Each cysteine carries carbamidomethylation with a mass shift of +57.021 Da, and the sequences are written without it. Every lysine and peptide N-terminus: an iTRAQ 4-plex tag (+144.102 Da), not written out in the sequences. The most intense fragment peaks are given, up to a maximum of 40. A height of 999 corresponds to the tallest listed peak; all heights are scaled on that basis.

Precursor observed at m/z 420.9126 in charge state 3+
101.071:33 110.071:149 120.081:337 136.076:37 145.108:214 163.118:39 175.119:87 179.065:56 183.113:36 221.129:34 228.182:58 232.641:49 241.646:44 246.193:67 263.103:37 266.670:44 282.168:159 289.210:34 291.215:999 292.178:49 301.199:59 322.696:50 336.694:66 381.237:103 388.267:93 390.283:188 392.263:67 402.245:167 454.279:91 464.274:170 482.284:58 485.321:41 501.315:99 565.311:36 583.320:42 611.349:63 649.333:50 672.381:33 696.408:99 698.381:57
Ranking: {"HVTFNQVK": "98%"}
Precursor error: -5.6 ppm | Bond coverage: 5 of 7 | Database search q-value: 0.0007 | Protein: Tryptophan--tRNA ligase, cytoplasmic (Wars1, P32921) | Residues: 261-268 | Species: Mus musculus
Explained peaks:
101.071 33 Q immonium
110.071 149 H immonium
120.081 337 F immonium
136.076 37 n/a
145.108 214 tag ion
163.118 39 n/a
175.119 87 n/a
179.065 56 n/a
183.113 36 n/a
221.129 34 n/a
228.182 58 n/a
232.641 49 b3-H2O 2+
241.646 44 b3 2+
246.193 67 n/a
263.103 37 n/a
266.670 44 n/a
282.168 159 b1
289.210 34 n/a
291.215 999 y1
292.178 49 n/a
301.199 59 n/a
322.696 50 n/a
336.694 66 n/a
381.237 103 b2
388.267 93 n/a
390.283 188 y2
392.263 67 n/a
402.245 167 n/a
454.279 91 n/a
464.274 170 b3-H2O
482.284 58 b3
485.321 41 n/a
501.315 99 y3-NH3
565.311 36 n/a
583.320 42 n/a
611.349 63 n/a
649.333 50 n/a
672.381 33 n/a
696.408 99 n/a
698.381 57 n/a

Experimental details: The origin of the sample is Mus musculus. Experimental condition: material: sperm; itraq mix: Cmtm4 knockout and wild type. Digestion protease: trypsin. Spectrometer: Q Exactive.